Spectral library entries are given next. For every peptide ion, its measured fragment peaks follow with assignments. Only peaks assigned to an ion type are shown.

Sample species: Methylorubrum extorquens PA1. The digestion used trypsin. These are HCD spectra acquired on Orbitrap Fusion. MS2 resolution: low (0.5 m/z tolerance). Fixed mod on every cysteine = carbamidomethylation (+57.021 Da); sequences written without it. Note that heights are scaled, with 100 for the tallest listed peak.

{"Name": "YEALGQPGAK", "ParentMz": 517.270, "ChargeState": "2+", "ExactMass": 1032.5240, "m_z": [129.23, 147.12, 218.23, 265.00, 293.16, 364.06, 371.24, 372.18, 477.04, 557.39, 558.30, 670.32, 671.36, 741.50, 742.55], "rel_int": [45, 21, 36, 82, 57, 25, 17, 100, 11, 50, 13, 25, 10, 84, 21], "ion": ["y1-H2O", "y1", "y2", "a2", "b2", "b3", "y8++", "y4", "b4", "y6", "y6 isotope", "y7", "y7 isotope", "y8", "y8 isotope"]}
How sure: confident

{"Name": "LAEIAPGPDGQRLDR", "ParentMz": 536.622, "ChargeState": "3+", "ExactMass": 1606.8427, "m_z": [157.13, 175.07, 185.24, 314.18, 372.84, 385.22, 427.28, 507.38, 525.44, 555.86, 591.41, 648.02, 712.34, 747.98], "rel_int": [26, 17, 18, 18, 27, 12, 9, 10, 10, 100, 36, 15, 16, 31], "ion": ["a2 or y1-H2O", "y1", "b2", "b3", "y6++", "y3-H2O", "b4", "y9++", "b11++", "y10++", "y11++", "y12++", "y13++", "y14++"]}
How sure: confident

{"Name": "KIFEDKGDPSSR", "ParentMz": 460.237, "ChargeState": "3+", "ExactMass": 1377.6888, "m_z": [120.18, 175.19, 223.61, 225.15, 242.27, 349.28, 364.85, 428.37, 431.33, 446.21, 447.22, 454.56, 467.19, 496.08, 560.44, 569.38, 618.34, 619.39, 625.98, 861.49], "rel_int": [6, 8, 11, 6, 9, 7, 8, 7, 18, 100, 20, 25, 9, 5, 8, 50, 23, 5, 21, 11], "ion": ["Imm-F", "y1", "y4++", "b2-NH3", "b2", "y3", "y7-H2O++", "y4-H2O", "y8++", "y4", "y4 isotope", "precursor-H2O+++", "b8++", "y9++", "y10-H2O++", "y10++", "y6", "y6 isotope", "y11++", "y8"]}
How sure: confident